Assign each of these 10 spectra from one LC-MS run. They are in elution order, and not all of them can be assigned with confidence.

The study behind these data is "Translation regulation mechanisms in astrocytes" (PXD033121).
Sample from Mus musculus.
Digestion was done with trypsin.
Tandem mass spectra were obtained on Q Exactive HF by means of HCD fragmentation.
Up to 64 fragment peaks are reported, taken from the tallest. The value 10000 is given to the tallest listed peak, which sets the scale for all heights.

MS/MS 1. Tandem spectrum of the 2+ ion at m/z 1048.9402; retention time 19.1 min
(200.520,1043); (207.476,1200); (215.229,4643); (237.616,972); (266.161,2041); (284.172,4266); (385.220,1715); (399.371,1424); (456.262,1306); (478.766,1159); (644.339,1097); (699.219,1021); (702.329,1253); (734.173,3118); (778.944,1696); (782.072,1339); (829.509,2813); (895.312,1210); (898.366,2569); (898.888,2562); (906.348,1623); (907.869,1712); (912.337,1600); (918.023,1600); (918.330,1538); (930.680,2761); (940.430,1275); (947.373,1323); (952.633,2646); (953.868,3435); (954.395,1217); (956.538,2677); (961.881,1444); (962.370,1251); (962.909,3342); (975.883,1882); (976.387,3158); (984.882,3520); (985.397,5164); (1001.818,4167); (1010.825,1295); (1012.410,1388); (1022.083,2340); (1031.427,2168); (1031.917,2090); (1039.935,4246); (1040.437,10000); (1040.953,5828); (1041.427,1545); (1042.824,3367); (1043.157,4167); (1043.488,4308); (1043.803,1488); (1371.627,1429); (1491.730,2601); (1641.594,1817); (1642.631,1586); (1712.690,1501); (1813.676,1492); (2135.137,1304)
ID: DEYERHNSYTC(+57.02)E(+57.02)ATHK - 15%; or D(+57.02)EYERHNSYTC(+57.02)EATHK - 10%
The fragments leave the site open.
Precursor neutral mass: 2095.866 Da
Fragment ions for the first candidate: 266.161 (y2-H2O) | 284.172 (y2) | 385.220 (y3) | 456.262 (y4) | 898.366 (b14-H2O(2+)) | 975.883 (b15(2+)) | 976.387 (b15(2+)+i) | 1031.427 (b8) | 1039.935 (p-H2O(2+)) | 1040.437 (p-NH3(2+)) | 1641.594 (b12) | 1712.690 (b13) | 1813.676 (b14)

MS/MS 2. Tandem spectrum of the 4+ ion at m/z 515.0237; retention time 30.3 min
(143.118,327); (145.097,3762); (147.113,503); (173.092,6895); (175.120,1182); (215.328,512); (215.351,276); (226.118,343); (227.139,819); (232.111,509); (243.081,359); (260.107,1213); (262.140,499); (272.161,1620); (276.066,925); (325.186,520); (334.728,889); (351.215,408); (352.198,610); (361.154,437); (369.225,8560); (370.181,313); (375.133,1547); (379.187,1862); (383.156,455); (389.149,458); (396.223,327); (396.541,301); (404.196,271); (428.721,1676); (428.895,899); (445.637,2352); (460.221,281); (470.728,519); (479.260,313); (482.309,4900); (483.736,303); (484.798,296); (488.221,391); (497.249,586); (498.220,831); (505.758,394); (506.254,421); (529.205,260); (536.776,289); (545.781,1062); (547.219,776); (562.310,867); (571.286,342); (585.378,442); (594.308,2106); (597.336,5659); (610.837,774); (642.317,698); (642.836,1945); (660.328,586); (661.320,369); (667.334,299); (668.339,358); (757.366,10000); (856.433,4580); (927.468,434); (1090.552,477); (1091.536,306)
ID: APQVYTIPPPKEQM(+15.99)AKDK - 40%
Precursor neutral mass: 2056.066 Da
Fragment ions: 147.113 (y1) | 262.140 (y2) | 396.223 (b4) | 396.541 (y10(3+)) | 428.895 (y11(3+)) | 497.249 (y8(2+)) | 536.776 (y9-H2O(2+)) | 545.781 (y9(2+)) | 562.310 (y10-CH4SO(2+)) | 594.308 (y10(2+)) | 610.837 (y11-CH4SO(2+)) | 642.317 (b6-H2O) | 642.836 (y11(2+)) | 660.328 (b6) | 1090.552 (y9)

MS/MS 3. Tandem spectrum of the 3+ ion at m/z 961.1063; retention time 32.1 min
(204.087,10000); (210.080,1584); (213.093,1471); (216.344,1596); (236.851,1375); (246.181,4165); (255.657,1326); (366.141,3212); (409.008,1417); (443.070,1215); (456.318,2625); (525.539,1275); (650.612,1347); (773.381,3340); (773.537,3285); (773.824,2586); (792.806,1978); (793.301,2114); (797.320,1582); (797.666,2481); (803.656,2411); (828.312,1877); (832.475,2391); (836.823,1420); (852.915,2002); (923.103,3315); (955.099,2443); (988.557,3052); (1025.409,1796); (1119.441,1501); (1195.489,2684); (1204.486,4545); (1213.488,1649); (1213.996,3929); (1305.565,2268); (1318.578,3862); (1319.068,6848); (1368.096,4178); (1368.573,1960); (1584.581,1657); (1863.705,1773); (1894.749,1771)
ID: DEYERHNSYTC(+57.02)EATHK(+27.99)TSTSPIVK - 35%
Precursor neutral mass: 2880.297 Da
Fragment ions: 246.181 (y2) | 456.318 (y4) | 792.806 (b12(2+)) | 793.301 (b12(2+)+i) | 828.312 (b13(2+)) | 832.475 (y8) | 955.099 (p-H2O(3+)) | 988.557 (y9) | 1025.409 (b16(2+)) | 1119.441 (b18(2+)) | 1204.486 (b20-H2O(2+)) | 1213.488 (b20(2+)) | 1213.996 (b20(2+)+i) | 1318.578 (b22(2+)) | 1368.096 (b23(2+)) | 1584.581 (b12)

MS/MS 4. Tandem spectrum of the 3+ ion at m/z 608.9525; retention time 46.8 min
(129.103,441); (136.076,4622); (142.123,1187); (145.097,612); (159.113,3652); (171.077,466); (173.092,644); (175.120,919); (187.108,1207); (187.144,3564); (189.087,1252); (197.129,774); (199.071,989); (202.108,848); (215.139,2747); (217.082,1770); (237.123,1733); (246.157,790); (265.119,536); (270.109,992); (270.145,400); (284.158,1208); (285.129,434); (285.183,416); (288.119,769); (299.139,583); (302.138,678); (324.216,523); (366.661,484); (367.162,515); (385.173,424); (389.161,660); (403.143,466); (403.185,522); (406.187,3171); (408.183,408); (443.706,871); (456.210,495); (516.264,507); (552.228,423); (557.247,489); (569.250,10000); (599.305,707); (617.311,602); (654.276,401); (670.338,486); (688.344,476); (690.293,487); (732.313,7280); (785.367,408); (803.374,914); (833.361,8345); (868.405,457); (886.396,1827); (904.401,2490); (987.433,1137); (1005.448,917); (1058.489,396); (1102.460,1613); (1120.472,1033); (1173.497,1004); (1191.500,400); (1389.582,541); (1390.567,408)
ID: ITTVDTADTATYYC(+57.02)AR as its M+3 isotope - 99%
Intensity explained: 76%
Source protein: Immunoglobulin heavy variable 8-13 (Ighv8-13, A0A075B5Y0)
Precursor neutral mass: 1823.836 Da (M+3 peak)
Fragment ions: 136.076 (immonium Y) | 145.097 (TA-CO internal) | 173.092 (TA internal) | 175.120 (y1) | 187.144 (a2) | 189.087 (DT-CO internal) | 197.129 (b2-H2O) | 199.071 (DT-H2O internal) | 215.139 (b2) | 217.082 (DT internal) | 237.123 (TY-CO internal) | 246.157 (y2) | 265.119 (TY internal) | 270.109 (DTA-H2O internal) | 285.129 (y4(2+)) | 288.119 (DTA internal) | 366.661 (y5(2+)) | 367.162 (y5(2+)+i) | 389.161 (y3-NH3) | 406.187 (y3) | 408.183 (y6-H2O(2+)) | 552.228 (y4-NH3) | 569.250 (y4) | 732.313 (y5) | 833.361 (y6) | 886.396 (y7-H2O) | 904.401 (y7) | 987.433 (y8-H2O) | 1005.448 (y8) | 1102.460 (y9-H2O) | 1120.472 (y9) | 1173.497 (y10-H2O) | 1191.500 (y10) | 1389.582 (y12-H2O) | 1390.567 (y12-NH3)

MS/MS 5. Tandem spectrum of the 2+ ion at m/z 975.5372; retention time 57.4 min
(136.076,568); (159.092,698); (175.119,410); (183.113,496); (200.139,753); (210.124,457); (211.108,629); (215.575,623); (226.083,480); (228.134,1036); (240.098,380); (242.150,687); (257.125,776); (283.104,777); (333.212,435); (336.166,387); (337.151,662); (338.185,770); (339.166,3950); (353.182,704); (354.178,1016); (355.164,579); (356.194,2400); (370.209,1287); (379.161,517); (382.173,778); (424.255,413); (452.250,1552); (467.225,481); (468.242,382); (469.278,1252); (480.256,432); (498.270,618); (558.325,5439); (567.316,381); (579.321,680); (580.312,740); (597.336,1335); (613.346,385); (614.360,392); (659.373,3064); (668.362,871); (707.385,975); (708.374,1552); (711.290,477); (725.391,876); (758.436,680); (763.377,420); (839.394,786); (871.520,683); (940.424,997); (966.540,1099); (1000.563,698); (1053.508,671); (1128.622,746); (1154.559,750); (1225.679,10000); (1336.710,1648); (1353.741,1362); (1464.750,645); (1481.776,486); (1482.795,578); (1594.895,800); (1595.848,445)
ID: QVQLQQPGAELVTPGASVK - 75%
Precursor neutral mass: 1949.060 Da
Fragment ions: 200.139 (a2) | 210.124 (b2-H2O) | 211.108 (b2-NH3) | 228.134 (b2) | 242.150 (QL internal) | 257.125 (QQ internal) | 333.212 (y3) | 338.185 (b3-H2O) | 339.166 (b3-NH3) | 354.178 (QQP internal) | 355.164 (PGAE internal) | 356.194 (b3) | 370.209 (QLQ internal) | 452.250 (b4-NH3) | 469.278 (b4) | 498.270 (QLQQ internal) | 558.325 (y6) | 567.316 (PGAELV internal) | 579.321 (b5-H2O) | 580.312 (b5-NH3) | 597.336 (b5) | 613.346 (y13(2+)) | 659.373 (y7) | 668.362 (y14-H2O(2+)) | 707.385 (b6-H2O) | 708.374 (b6-NH3) | 725.391 (b6) | 758.436 (y8) | 871.520 (y9) | 966.540 (p-H2O(2+)) | 1000.563 (y10) | 1128.622 (y12) | 1225.679 (y13) | 1336.710 (y14-NH3) | 1353.741 (y14) | 1464.750 (y15-NH3) | 1481.776 (y15) | 1594.895 (y16)

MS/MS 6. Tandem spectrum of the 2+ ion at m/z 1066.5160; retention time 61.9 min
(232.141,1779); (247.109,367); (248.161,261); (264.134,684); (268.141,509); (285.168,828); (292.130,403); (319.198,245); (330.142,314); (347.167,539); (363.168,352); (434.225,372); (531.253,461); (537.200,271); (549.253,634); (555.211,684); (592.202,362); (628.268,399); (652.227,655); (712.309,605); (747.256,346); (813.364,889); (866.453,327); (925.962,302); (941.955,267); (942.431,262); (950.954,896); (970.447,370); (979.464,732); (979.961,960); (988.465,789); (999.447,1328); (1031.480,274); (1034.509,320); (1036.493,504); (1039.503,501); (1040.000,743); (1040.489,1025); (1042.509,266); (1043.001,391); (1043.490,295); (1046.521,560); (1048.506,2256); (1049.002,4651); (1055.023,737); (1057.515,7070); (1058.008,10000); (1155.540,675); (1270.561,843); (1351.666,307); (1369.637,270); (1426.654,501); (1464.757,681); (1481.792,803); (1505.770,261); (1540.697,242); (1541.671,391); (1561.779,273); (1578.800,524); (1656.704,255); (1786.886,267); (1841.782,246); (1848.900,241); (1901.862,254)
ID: no confident match
Precursor neutral mass: 2131.017 Da

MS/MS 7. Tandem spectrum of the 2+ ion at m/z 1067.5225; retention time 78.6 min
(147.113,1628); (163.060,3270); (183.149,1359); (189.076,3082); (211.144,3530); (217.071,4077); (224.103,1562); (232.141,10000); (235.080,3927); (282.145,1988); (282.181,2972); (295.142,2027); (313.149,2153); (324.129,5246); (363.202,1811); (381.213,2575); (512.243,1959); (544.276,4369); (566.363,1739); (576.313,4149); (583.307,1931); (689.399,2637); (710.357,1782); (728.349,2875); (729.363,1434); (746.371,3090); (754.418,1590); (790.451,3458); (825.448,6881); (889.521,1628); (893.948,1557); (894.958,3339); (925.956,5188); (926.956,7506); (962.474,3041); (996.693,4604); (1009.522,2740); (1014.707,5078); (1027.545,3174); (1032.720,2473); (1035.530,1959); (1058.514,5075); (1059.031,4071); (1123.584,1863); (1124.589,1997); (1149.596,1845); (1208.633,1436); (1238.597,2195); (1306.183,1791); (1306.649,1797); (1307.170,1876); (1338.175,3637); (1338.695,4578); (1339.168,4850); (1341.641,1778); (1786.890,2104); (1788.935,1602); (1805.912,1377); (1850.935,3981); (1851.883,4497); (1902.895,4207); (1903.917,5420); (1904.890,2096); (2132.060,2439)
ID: PLVPGC(+57.02)SDTSGSSVTLGC(+57.02)LVK - 80%
Precursor neutral mass: 2133.030 Da
Fragment ions: 147.113 (y1) | 183.149 (a2) | 211.144 (b2) | 576.313 (y5) | 689.399 (y6) | 790.451 (y7) | 889.521 (y8) | 962.474 (y19(2+)) | 1058.514 (p-H2O(2+)) | 1059.031 (p-NH3(2+))

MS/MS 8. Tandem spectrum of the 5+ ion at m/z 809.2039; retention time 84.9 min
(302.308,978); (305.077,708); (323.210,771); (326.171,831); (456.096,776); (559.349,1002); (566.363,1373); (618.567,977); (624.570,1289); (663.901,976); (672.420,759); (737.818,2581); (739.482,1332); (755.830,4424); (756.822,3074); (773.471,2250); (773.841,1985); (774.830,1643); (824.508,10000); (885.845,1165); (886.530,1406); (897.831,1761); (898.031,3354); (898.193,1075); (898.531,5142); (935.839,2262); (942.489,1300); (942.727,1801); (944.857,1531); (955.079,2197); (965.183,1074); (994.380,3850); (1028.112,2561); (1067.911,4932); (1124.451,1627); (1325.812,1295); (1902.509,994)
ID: DC(+57.02)GC(+57.02)KPC(+57.02)IC(+57.02)TVPEVSSVFIFPPKPKDVLTITLTPK with a calcium ion in place of two protons (+37.947 Da); the site is not settled - 40%
Precursor neutral mass: 4040.983 Da
Fragment ions: 326.171 (VPE internal) | 559.349 (y5) | 672.420 (y6) | 773.471 (y7) | 824.508 (y15(2+)) | 898.031 (y16(2+)) | 898.531 (y16(2+)+i) | 935.839 (b16-H2O(2+)) | 944.857 (b16(2+)) | 994.380 (b17(2+)) | 1028.112 (y18(2+)) | 1067.911 (b18(2+)) | 1124.451 (b19(2+)) | 1325.812 (y12)

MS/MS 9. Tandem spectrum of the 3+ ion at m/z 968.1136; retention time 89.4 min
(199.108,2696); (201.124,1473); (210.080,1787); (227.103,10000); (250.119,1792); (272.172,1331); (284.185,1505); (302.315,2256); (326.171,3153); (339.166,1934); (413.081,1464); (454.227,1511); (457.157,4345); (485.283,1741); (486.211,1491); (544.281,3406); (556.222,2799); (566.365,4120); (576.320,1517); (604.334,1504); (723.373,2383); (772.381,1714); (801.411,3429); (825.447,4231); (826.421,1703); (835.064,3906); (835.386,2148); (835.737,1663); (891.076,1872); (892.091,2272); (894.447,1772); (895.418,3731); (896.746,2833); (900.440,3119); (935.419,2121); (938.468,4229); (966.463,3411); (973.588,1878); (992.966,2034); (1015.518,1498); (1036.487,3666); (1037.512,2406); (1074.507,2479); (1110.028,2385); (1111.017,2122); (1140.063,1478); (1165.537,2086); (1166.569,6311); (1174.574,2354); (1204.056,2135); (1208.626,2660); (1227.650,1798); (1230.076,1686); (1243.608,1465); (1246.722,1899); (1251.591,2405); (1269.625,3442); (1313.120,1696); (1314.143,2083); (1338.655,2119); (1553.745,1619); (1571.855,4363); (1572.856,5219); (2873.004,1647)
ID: DDPEVQFSWFVDD(+57.02)VEVHTAQTQPR - 20%; or DDPEVQFSWFVD(+57.02)DVEVHTAQTQPR - 20%
The fragments leave the site open.
Precursor neutral mass: 2901.319 Da
Fragment ions for the first candidate: 272.172 (y2) | 326.171 (PEV internal) | 454.227 (PEVQ internal) | 457.157 (b4) | 556.222 (b5) | 801.411 (y7) | 826.421 (y14(2+)) | 938.468 (y8) | 992.966 (y16(2+)) | 1036.487 (y17(2+)) | 1110.028 (y18(2+)) | 1165.537 (y19-NH3(2+)) | 1166.569 (y10)

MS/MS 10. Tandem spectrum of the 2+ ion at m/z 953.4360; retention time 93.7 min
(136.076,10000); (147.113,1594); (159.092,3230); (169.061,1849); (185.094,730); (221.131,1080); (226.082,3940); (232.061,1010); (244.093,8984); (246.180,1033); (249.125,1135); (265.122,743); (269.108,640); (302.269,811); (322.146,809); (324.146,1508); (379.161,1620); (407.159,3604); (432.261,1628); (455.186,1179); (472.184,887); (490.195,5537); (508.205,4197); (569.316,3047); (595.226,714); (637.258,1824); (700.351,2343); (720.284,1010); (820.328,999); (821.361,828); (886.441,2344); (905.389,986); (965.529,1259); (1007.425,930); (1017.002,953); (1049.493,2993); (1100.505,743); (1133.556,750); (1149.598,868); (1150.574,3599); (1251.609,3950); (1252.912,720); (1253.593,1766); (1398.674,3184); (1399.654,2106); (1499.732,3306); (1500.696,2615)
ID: (+27.99)-ASGYTFTTYWMHWVK - 90%
Intensity explained: 75%
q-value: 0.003
Source protein: ScFv 6H8 protein (scFv 6H8, Q7TQM2)
Precursor neutral mass: 1904.857 Da
Fragment ions: 136.076 (immonium Y) | 147.113 (y1) | 159.092 (immonium W) | 169.061 (b2-H2O) | 221.131 (TF-CO internal) | 226.082 (b3-H2O) | 244.093 (b3) | 246.180 (y2) | 249.125 (TF internal) | 269.108 (MH internal) | 324.146 (HW internal) | 379.161 (a4) | 407.159 (b4) | 432.261 (y3) | 455.186 (WMH internal) | 490.195 (b5-H2O) | 508.205 (b5) | 569.316 (y4) | 637.258 (b6-H2O) | 700.351 (y5) | 886.441 (y6) | 1049.493 (y7) | 1251.609 (y9) | 1398.674 (y10) | 1499.732 (y11)